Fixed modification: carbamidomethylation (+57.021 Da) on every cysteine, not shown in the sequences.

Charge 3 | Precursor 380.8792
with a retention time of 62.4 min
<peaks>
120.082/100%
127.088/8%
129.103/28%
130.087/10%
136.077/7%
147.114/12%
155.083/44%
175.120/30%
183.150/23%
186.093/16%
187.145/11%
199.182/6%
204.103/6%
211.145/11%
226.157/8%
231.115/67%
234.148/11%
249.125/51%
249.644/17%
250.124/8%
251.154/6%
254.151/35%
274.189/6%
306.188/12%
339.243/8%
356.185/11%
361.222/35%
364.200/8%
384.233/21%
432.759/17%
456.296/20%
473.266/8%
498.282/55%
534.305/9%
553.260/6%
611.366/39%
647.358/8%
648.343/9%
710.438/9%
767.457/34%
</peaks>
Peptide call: EFPGVIHSVR (confidence 0.99)
PTMs: none
Formula: C52H81N15O14
Matched intensity: 63%
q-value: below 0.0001
Protein: (S)-3-amino-2-methylpropionate transaminase (A0A8R2ASE3)
Location: 410-419
Measured neutral mass: 1139.616 Da
Order not shown by the fragments: E1-F2
Marked peaks:
120.082	imm(F)
127.088	int. PG-CO
155.083	int. PG
175.120	y1
249.125	a2
249.644	y4++
251.154	int. IH
254.151	int. PGV
274.189	y2
306.188	y5++
361.222	y3
384.233	y7++
432.759	y8++
498.282	y4
611.366	y5
710.438	y6
767.457	y7

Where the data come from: The sample is from Bombyx mori. Sample details: material: whole animal; time: egg, freshly laid (white); stage: egg. Enzyme used for proteolysis: trypsin. Peptides were fragmented with HCD and the spectra were recorded on Orbitrap Exploris 480.